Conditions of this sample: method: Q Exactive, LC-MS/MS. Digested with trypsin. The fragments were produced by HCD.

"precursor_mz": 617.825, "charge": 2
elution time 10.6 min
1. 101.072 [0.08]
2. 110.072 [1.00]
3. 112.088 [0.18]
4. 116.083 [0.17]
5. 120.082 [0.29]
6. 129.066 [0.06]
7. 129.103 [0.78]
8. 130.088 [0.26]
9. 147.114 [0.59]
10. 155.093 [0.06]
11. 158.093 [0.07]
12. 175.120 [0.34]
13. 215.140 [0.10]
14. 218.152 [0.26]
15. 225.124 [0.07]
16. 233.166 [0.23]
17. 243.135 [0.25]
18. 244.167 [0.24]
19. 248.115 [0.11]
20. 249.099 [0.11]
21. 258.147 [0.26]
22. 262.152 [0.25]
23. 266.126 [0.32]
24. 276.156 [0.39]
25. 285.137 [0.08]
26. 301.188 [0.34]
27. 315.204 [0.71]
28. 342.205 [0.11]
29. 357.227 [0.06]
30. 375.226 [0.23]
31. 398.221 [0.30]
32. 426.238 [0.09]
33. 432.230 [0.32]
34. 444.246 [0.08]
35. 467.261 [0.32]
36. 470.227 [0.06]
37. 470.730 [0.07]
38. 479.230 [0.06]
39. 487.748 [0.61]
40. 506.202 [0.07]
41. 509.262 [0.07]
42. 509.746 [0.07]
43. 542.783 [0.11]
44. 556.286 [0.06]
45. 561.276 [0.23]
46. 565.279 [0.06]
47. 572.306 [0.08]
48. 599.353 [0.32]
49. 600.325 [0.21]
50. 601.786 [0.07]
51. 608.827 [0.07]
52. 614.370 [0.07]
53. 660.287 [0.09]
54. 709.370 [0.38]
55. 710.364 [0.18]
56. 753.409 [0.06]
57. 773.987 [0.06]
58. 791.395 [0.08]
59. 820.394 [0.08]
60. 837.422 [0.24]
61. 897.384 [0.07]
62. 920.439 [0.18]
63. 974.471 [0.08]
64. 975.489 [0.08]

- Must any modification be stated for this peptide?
  None.

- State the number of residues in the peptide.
  Length: 10 residues.

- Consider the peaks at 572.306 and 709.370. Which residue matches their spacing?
  A difference of 137.064 is observed; it matches histidine (H), residue mass 137.059.

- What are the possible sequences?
  LFHQHQEPAK (confidence 99%)

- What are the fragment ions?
  imm H 110.07; y1-H2O 129.10; y3 315.20; y8^2 487.75; y1 147.11; y6 709.37; internal HQ 266.13; b3 398.22; imm F 120.08; y1-NH3 130.09; y2 218.15; y7 837.42; y9^2 561.28; a2 233.17; b7 920.44; y4-H2O 426.24; imm Q 101.07; y7-NH3 820.39; b6 791.40; internal FH 285.14; y5 572.31; y8 974.47; y4 444.25; p-H2O^2 608.83; y8-NH3^2 479.23

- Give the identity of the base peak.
  For m/z 110.072, the assignment is imm H: the immonium ion of histidine.

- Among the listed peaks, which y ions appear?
  y1, y2, y3, y4, y5, y6, y7, y8 and y9.